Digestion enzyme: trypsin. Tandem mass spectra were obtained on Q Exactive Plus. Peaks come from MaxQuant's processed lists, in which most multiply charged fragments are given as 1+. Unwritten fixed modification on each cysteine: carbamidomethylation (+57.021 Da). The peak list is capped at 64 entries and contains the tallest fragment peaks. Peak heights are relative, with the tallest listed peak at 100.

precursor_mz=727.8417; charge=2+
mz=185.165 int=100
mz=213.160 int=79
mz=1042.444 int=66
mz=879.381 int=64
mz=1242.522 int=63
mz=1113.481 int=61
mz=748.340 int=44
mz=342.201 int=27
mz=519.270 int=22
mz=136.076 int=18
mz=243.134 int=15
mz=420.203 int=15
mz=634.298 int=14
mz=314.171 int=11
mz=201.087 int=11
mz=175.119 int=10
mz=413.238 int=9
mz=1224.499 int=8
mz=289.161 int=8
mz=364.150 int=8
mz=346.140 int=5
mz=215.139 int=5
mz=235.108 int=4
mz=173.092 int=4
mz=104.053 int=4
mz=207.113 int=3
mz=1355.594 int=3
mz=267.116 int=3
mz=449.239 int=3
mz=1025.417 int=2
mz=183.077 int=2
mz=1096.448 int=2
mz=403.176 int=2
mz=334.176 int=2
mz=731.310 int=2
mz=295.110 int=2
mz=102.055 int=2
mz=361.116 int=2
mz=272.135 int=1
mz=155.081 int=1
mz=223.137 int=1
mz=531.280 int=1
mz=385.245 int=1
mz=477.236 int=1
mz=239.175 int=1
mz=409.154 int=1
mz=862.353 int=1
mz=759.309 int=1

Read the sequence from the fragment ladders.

Charge 2+ and m/z 727.8417 put the neutral mass of the precursor at 1453.669 Da.

y series, read from the C-terminus, starting from water plus a proton (19.018):
y1 175.119: +156.101 = R
y2 289.161: +114.042 = N
y3 420.203: +131.042 = M
y4 519.270: +99.067 = V
y5 634.298: +115.028 = D
y6 748.340: +114.042 = N
y7 879.381: +131.041 = M
y8 1042.444: +163.063 = Y
y9 1113.481: +71.037 = A
y10 1242.522: +129.041 = E
MH+ exceeds the last y ion by 212.15, corresponding to possibly L/I + V

The b series goes from the N-terminus, and its starting value is a proton (1.007):
b2 213.160: +212.153 = possibly L/I + V
b3 342.201: +129.041 = E
b4 413.238: +71.037 = A

Combined: <212.153>EAYMNDVMNR. These steps give only the mass of each gap.

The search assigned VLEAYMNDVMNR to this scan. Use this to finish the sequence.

212.153 Da is VL, whose residues add up to 212.152.
The peptide's calculated mass is 1453.669 Da.

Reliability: 99%
Labelled peaks:
102.055  immonium E
104.053  immonium M
136.076  immonium Y
173.092  int. EA-CO
175.119  y1
183.077  int. EA-H2O
185.165  a2
201.087  int. EA
207.113  int. AY-CO
213.160  b2
215.139  int. LE-CO
235.108  int. AY
243.134  int. LE
267.116  int. YM-CO
272.135  y2-NH3
289.161  y2
295.110  int. YM
314.171  int. LEA
342.201  b3
346.140  int. DVM
361.116  int. MND
364.150  int. EAY
385.245  a4
403.176  y3-NH3
409.154  int. YMN
413.238  b4
420.203  y3
477.236  int. LEAY
519.270  y4
634.298  y5
731.310  y6-NH3
748.340  y6
862.353  y7-NH3
879.381  y7
1025.417  y8-NH3
1042.444  y8
1096.448  y9-NH3
1113.481  y9
1242.522  y10